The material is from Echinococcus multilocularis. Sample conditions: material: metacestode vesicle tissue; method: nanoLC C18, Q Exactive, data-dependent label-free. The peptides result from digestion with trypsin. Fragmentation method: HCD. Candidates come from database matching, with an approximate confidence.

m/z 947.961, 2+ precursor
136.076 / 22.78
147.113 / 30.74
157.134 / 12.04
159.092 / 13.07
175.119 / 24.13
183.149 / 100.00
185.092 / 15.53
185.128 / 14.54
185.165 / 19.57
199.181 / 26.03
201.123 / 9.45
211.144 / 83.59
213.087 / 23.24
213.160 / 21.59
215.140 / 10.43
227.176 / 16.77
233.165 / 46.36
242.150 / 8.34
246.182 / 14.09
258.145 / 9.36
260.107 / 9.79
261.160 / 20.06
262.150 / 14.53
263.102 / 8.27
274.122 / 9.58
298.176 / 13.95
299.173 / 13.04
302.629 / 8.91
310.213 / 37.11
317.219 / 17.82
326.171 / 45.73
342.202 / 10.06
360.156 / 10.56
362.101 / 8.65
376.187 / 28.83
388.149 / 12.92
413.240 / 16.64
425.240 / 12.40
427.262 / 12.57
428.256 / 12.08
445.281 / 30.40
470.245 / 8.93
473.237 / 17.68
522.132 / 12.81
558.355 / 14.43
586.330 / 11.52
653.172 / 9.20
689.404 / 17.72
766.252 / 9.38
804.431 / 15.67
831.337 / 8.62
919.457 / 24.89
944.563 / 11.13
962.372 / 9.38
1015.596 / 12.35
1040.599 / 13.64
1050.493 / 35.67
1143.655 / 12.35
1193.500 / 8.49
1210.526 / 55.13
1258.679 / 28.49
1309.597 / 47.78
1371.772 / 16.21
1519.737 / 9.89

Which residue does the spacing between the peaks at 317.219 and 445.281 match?
The spacing comes out at 128.062. That corresponds to glutamine (Q), residue mass 128.059.

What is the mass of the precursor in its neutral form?
In daltons, 1893.907, from (m/z − 1.00728) × 2.

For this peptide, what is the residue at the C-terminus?
K = lysine.

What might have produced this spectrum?
LFDPIVC(+57.02)MDDMIQAVK (prob. 99%)

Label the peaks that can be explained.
[(1210.53, "y10"), (1309.60, "y11"), (233.17, "a2"), (326.17, "internal DPI"), (310.21, "internal PIV"), (1050.49, "y9"), (147.11, "y1"), (445.28, "y4"), (376.19, "b3"), (919.46, "y8"), (261.16, "b2"), (317.22, "y3"), (689.40, "y6"), (473.24, "b4"), (804.43, "y7"), (558.36, "y5"), (246.18, "y2"), (299.17, "internal QAV"), (522.13, "internal C(+57.02)MDD"), (425.24, "internal DPIV"), (428.26, "y4-NH3"), (586.33, "b5"), (360.16, "internal FDP"), (1519.74, "y13"), (470.25, "internal PIVC(+57.02)"), (362.10, "internal MDD"), (1193.50, "y10-NH3")]